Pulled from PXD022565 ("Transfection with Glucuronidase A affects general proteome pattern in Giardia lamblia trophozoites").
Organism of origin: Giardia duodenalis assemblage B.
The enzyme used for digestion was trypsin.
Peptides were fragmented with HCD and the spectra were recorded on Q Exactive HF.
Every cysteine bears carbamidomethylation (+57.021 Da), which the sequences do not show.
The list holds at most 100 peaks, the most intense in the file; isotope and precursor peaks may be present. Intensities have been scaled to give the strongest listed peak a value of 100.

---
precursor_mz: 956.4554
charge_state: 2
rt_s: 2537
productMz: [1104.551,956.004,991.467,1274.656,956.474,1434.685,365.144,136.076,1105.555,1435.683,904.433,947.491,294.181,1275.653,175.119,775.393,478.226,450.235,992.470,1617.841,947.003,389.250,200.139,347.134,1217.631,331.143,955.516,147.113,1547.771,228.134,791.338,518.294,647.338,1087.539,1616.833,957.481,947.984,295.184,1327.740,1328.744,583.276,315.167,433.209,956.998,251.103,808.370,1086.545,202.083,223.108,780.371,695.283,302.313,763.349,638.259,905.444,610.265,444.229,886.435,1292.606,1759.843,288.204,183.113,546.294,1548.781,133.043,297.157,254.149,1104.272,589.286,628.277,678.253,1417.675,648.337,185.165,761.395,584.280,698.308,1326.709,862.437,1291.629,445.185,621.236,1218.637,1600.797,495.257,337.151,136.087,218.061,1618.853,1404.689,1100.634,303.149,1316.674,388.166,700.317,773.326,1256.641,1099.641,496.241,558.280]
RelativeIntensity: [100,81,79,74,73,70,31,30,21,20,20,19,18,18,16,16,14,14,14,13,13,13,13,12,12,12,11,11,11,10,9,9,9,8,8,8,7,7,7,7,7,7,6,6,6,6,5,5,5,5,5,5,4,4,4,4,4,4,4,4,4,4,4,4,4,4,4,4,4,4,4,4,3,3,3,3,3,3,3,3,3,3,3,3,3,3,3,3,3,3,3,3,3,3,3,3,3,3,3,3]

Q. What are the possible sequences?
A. {"YSNLCGILSEQEETIR": 0.99}

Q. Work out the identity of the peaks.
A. 133.043 = immonium C(cam), 136.076 = immonium Y, 175.119 = y1, 200.139 = int(NL-CO), 202.083 = int(SN), 218.061 = int(CG), 223.108 = a2, 228.134 = int(NL), 251.103 = b2, 288.204 = y2, 297.157 = int(SNL-H2O), 315.167 = int(SNL), 331.143 = int(LCG), 337.151 = a3, 347.134 = b3-H2O, 365.144 = b3, 388.166 = int(NLC), 389.250 = y3, 444.229 = int(LCGI), 445.185 = int(NLCG), 450.235 = a4, 478.226 = b4, 496.241 = y8²⁺, 518.294 = y4, 610.265 = a5, 621.236 = b5-NH3, 638.259 = b5, 647.338 = y5, 648.337 = y5 iso1, 678.253 = b6-NH3, 695.283 = b6, 775.393 = y6, 780.371 = a7, 791.338 = b7-NH3, 808.370 = b7, 886.435 = y7-H2O, 904.433 = y7, 905.444 = y7 iso1, 991.467 = y8, 992.470 = y8 iso1, 1086.545 = y9-H2O, 1087.539 = y9-NH3, 1104.551 = y9, 1105.555 = y9 iso1, 1217.631 = y10, 1218.637 = y10 iso1, 1256.641 = y11-H2O, 1274.656 = y11, 1275.653 = y11 iso1, 1417.675 = y12-NH3, 1434.685 = y12, 1435.683 = y12 iso1, 1547.771 = y13, 1548.781 = y13 iso1